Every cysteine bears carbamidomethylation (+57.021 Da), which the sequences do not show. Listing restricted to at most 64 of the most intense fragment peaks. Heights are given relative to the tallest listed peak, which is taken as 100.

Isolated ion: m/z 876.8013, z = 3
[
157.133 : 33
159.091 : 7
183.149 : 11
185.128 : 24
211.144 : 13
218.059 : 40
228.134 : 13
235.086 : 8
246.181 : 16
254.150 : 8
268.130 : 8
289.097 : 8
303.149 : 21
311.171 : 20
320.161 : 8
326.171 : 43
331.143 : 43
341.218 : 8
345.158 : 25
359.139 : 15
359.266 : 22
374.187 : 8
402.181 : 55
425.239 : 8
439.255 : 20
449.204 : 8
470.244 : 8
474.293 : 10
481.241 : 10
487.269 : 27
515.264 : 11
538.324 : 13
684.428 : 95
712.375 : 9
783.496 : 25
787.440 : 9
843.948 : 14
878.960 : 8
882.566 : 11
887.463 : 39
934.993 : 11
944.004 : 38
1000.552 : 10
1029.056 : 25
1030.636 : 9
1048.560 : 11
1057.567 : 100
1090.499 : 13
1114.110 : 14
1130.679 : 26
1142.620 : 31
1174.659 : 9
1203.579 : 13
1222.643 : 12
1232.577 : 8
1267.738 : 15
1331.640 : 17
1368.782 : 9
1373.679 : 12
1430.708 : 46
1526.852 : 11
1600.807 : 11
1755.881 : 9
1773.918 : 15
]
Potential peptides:
* ALCGIGGILSCGTTHTFVVPLDLVK (prob. 0.99)
PTMs: only the fixed ones
Elemental formula: C117H194N30O34S2
Monoisotopic mass: 2627.3815 Da
Precursor mass error: +0.2 ppm
Explained intensity: 76%
Cleavages seen: 19 of 24
Source protein: Phosphate carrier protein, mitochondrial (Mpcp2, Q9XZE4)
Neutral mass: 2627.382 Da
Stretches of unproven order: A1-L2, G12-T13, T16-F17, P20-L21, V24-K25
Explained peaks:
a2	157.13
PL-CO internal	183.15
b2	185.13
PL internal	211.14
CG internal	218.06
GIG internal	228.13
y2	246.18
PLD internal	326.17
LCG internal	331.14
IGGI internal	341.22
b3	345.16
y3	359.27
a4	374.19
b4	402.18
VPLD internal	425.24
PLDL internal	439.26
y4	474.29
a5	487.27
b5	515.26
PLDLV internal	538.32
y6	684.43
y7	783.50
y15(2+)	843.95
y8	882.57
y16(2+)	887.46
y17-H2O(2+)	934.99
y17(2+)	944.00
y18(2+)	1000.55
y19(2+)	1029.06
y20-H2O(2+)	1048.56
y20(2+)	1057.57
y21(2+)	1114.11
y10	1130.68
y22(2+)	1142.62
y23(2+)	1222.64
y11	1267.74
y12	1368.78
y14	1526.85
y16	1773.92

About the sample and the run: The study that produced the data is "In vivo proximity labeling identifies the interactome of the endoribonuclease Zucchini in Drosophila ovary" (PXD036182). The origin of the sample is Drosophila melanogaster. The sample: material: ovary; genotype: transgenic Zucchini-TurboID; treatment: bait: Zucchini-TurboID; extract: streptavidin-enriched biotinylated peptides. Proteolysis: trypsin. These are HCD spectra acquired on Orbitrap Eclipse.